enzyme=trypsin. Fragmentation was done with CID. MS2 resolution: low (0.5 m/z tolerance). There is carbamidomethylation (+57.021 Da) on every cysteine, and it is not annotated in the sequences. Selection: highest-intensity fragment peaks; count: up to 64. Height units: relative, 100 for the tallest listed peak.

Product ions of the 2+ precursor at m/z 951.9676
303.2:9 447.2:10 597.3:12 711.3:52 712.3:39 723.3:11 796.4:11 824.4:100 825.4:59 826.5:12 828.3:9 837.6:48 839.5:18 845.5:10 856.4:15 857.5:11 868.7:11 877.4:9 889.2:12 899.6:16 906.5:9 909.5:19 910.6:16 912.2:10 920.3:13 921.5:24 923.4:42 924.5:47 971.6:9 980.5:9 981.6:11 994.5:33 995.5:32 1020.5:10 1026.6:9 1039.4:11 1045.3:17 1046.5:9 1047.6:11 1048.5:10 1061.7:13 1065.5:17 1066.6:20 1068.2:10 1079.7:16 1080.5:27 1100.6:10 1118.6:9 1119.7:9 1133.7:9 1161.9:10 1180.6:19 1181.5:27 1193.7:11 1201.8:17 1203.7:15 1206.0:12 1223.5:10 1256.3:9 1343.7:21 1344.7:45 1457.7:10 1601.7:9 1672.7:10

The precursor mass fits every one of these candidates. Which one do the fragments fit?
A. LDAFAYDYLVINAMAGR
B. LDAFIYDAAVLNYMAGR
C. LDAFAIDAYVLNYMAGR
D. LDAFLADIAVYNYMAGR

B

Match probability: 0.99
Annotation:
303.2: y3
597.3: y5
711.3: y6
824.4: y7
923.4: y8
994.5: y9
1065.5: y10
1180.6: y11
1343.7: y12
447.2: b4
723.3: b6
909.5: b8
980.5: b9
1079.7: b10
906.5: y8-NH3
825.4: y7 M+1